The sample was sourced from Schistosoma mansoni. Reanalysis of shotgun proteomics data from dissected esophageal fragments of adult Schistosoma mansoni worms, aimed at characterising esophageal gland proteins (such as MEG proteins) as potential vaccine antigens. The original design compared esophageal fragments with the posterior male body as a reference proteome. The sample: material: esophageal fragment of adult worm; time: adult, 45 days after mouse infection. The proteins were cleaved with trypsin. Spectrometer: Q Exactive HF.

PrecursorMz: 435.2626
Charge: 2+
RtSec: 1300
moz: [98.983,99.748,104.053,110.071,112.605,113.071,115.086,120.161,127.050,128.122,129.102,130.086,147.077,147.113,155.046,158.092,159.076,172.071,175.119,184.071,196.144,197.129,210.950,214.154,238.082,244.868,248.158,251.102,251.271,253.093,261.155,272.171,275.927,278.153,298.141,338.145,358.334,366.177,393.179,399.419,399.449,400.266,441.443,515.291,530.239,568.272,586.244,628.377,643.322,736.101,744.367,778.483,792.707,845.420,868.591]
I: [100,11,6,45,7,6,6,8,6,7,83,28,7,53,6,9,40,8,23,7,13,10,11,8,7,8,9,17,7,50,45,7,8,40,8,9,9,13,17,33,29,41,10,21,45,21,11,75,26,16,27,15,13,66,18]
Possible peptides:
1) QILDKPR - 98%
Chemical formula: C38H68N12O11
Monoisotopic mass: 868.5131 Da
Precursor error: -2.8 ppm
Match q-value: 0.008
Observed mass: 868.511 Da
Order not shown by the fragments: Q1-I2
Marked peaks: y(1) = 175.119; y(2) = 272.171; y(3) = 400.266; y(4) = 515.291; y(5) = 628.377; y(1)-NH3 = 158.092; a(2) = 214.154
Likely also present: TGNNATTLHDMK, charge 3, m/z 434.87; its peaks: y(1) = 147.113; b(2) = 159.076; y(2) = 278.153; y(3) = 393.179; y(4) = 530.239; y(5) = 643.322; y(6) = 744.367; y(7) = 845.420